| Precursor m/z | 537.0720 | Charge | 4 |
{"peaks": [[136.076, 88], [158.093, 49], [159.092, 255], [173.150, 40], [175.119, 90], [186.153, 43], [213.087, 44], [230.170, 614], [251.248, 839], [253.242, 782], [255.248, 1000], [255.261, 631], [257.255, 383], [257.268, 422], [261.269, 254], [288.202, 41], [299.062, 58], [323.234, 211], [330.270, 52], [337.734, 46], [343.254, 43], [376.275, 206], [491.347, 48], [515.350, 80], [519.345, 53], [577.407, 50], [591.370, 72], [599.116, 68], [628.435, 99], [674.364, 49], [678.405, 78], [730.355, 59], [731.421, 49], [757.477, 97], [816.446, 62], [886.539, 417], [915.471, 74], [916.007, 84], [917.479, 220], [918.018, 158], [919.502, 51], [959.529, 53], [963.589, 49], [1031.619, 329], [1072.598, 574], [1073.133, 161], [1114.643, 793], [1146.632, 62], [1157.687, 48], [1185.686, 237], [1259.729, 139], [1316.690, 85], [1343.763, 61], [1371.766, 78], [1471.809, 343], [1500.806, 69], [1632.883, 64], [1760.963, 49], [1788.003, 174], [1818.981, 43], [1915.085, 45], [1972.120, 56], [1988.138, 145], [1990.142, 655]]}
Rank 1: (tmt)-SK(tmt)PDIDAWELRK(tmt) [0.99]
Formula: C89[13C]12H164N21[15N]3O26
Precursor error: +1.2 ppm
Bonds covered: 7 of 11
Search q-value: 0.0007
Protein match: Cytochrome c oxidase subunit 5A, mitochondrial (A0A3Q2C6Y1)
Termini: one end was not made by the enzyme
Order not fixed by the main ion series: S1-K2, P3-D4, I5-D6, L10-R11
Fragment assignments: 159.092 -> Imm-W, 230.170 -> intact tag, 323.234 -> y3(2+), 337.734 -> b2(2+), 376.275 -> y1, 515.350 -> y2-NH3, 628.435 -> y3-NH3, 757.477 -> y4-NH3, 886.539 -> b4, 1031.619 -> y6, 1073.133 -> precursor(2+), 1114.643 -> b6, 1157.687 -> a7, 1185.686 -> b7, 1259.729 -> y8, 1343.763 -> a8, 1371.766 -> b8, 1471.809 -> y10, 1500.806 -> b9

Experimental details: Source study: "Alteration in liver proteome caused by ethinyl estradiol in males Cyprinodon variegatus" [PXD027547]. Sample from Cyprinodon variegatus. The sample: run type: fraction series; material: liver; sex: male; TMT mix: 5 ethinyl estradiol 100 ng/L pools and 5 solvent control (DMSO) pools; time: 7 days exposure. Protein digestion was performed with trypsin. The measurements were made on LTQ Orbitrap Elite.